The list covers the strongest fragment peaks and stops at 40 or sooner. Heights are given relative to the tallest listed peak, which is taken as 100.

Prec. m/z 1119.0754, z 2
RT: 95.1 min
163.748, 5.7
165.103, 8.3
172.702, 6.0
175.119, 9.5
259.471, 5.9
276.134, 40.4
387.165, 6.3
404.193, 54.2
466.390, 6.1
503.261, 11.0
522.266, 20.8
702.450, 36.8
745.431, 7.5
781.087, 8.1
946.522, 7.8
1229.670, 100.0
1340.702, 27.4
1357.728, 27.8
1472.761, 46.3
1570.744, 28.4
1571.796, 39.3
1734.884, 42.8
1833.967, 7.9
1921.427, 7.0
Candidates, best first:
1. FQQVYVDQPSVEDTISILR: firm, 99%
PTMs: none
Theoretical neutral mass: 2236.1376 Da
Precursor mass error: -0.6 ppm
Intensity explained: 75%
Bonds covered: 9 of 18
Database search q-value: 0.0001
Protein: Chaperone protein clpB 2 (KK1_022771, A0A151T007)
Order not shown by the fragments: F1-Q2, Y5-V6, P9-V11, E12-D13, T14-L18
Annotated peaks:
1229.67  y11
404.19  b3
1472.76  y13
1734.88  y15
276.13  b2
702.45  y6
1357.73  y12
1340.70  y12-NH3
503.26  b4
175.12  y1
1833.97  y16
946.52  y8
387.17  b3-NH3

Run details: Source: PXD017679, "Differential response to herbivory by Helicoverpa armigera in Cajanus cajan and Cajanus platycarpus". Organism of origin: Cajanus cajan. Sample details: material: leaf. Proteins were cut into peptides with trypsin. The instrument in this experiment was Q Exactive HF.